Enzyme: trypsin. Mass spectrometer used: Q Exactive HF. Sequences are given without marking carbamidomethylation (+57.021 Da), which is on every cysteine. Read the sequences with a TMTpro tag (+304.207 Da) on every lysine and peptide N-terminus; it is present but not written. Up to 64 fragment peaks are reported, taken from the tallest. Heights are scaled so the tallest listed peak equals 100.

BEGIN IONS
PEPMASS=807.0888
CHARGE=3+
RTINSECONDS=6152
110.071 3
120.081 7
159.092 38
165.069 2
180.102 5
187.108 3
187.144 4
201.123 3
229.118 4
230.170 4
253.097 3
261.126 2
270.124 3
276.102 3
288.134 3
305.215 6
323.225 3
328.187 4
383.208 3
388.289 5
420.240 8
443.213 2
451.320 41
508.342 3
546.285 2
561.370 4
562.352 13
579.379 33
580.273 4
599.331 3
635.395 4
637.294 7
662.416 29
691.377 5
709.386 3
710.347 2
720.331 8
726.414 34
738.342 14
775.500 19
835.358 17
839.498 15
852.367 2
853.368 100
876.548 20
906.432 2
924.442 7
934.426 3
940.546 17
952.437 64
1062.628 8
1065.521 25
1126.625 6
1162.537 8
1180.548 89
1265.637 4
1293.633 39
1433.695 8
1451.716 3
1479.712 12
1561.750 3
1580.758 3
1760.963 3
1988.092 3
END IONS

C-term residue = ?
That is lysine (K).

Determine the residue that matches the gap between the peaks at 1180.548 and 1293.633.
The match is leucine or isoleucine (L/I): gap 113.085, residue mass 113.084.

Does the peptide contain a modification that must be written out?
Yes. What should be reported: oxidation on M13.

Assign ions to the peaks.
{"y1": 451.320, "y2": 579.379, "y3": 726.414, "y4": 839.498, "y5": 940.546, "y6": 1126.625, "b1": 420.240, "b2": 580.273, "b3": 637.294, "b4": 738.342, "b5": 853.368, "b6": 952.437, "b7": 1065.521, "b8": 1180.548, "b9": 1293.633, "b10": 1479.712, "b11": 1580.758, "y2-H2O": 561.370, "y2-NH3": 562.352, "y3-CH4SO": 662.416, "y3-NH3": 709.386, "y4-CH4SO": 775.500, "y5-CH4SO": 876.548, "y6-CH4SO": 1062.628, "b4-H2O": 720.331, "b5-H2O": 835.358, "b6-H2O": 934.426, "b8-H2O": 1162.537, "a4": 710.347, "a6": 924.442, "a9": 1265.637, "a10": 1451.716, "internal LD-CO": 201.123, "internal LD": 229.118, "internal LM[Oxidation]": 261.126, "internal WT-H2O": 270.124, "internal M[Oxidation]Q": 276.102, "internal WT": 288.134, "internal DVL": 328.187, "internal DVLD": 443.213, "Imm-W": 159.092, "whole tag": 305.215}

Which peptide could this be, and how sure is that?
DCGTDVLDLWTLM[Oxidation]QK (confidence 0.99)

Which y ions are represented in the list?
y1, y2, y3, y4, y5 and y6.

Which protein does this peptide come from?
Isoamyl acetate-hydrolyzing esterase 1 homolog (Iah1, Q711G3), residues 172 to 186.

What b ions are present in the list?
b1, b2, b3, b4, b5, b6, b7, b8, b9, b10 and b11.